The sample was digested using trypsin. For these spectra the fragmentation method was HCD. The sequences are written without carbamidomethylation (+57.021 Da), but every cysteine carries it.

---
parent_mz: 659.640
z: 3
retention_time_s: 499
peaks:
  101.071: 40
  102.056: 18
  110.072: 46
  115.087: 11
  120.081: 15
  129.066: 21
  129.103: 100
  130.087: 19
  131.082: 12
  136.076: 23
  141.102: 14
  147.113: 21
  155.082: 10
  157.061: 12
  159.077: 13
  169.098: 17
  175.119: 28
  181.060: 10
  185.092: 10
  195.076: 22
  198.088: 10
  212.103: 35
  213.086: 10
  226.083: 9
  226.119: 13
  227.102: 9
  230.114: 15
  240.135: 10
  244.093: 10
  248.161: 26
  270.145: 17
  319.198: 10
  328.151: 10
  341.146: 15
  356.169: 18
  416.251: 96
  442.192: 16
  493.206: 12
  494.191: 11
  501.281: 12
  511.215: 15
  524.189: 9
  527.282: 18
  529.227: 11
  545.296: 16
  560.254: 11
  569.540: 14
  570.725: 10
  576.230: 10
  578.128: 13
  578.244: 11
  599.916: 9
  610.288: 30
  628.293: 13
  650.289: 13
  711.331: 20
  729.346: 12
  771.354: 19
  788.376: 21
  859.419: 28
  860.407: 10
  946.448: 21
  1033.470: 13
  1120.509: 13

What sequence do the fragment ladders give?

The precursor has m/z 659.640 and charge 3+, which gives a neutral mass of 1975.898 Da.

From the C-terminus, the y series, with water plus one proton (19.018) as its origin:
y1 147.113: +128.095 = K
y2 248.161: +101.048 = T
y3 319.198: +71.037 = A
y4 416.251: +97.053 = P
y5 545.296: +129.045 = E
y7 788.376: +243.080 = maybe D + Q, or E + N; order not shown
y8 859.419: +71.043 = A
y9 946.448: +87.029 = S
y10 1033.470: +87.022 = S
y11 1120.509: +87.039 = S
Remaining mass between the last y ion and MH+: 856.40 = residues left unassigned

The b ladder begins at 1.007 (a proton) and is read from the N-terminus:
b2 212.103: +211.096 = maybe N + P; order not shown
b3 341.146: +129.043 = E
b4 442.192: +101.046 = T
b5 529.227: +87.035 = S
b6 628.293: +99.066 = V
b7 729.346: +101.053 = T

Across the two ladders, b 729.346 to the complement of y 1120.509: 128.06 = Q

These steps get as far as [211.096 Da]ETSVTQSSSA[243.080 Da]EPATK, leaving the gaps open.

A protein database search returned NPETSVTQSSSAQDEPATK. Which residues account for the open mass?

- NP: calculated 211.096, observed 211.096
- QD: calculated 243.086, observed 243.080
The whole peptide comes to 1975.897 Da, against 1975.898 measured.

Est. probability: 98%
Ions assigned:
m/z 101.071: imm Q
m/z 102.056: imm E
m/z 129.103: y1-18
m/z 130.087: y1-17
m/z 131.082: int SA-28
m/z 141.102: int PA-28
m/z 147.113: y1
m/z 159.077: int SA
m/z 169.098: int PA
m/z 195.076: b2-17
m/z 212.103: b2
m/z 227.102: int PE
m/z 230.114: int TQ
m/z 244.093: int QD
m/z 248.161: y2
m/z 270.145: int PAT
m/z 319.198: y3
m/z 328.151: int PET
m/z 341.146: b3
m/z 416.251: y4
m/z 442.192: b4
m/z 511.215: b5-18
m/z 527.282: y5-18
m/z 529.227: b5
m/z 545.296: y5
m/z 610.288: b6-18
m/z 628.293: b6
m/z 711.331: b7-18
m/z 729.346: b7
m/z 771.354: y7-17
m/z 788.376: y7
m/z 859.419: y8
m/z 946.448: y9
m/z 1033.470: y10
m/z 1120.509: y11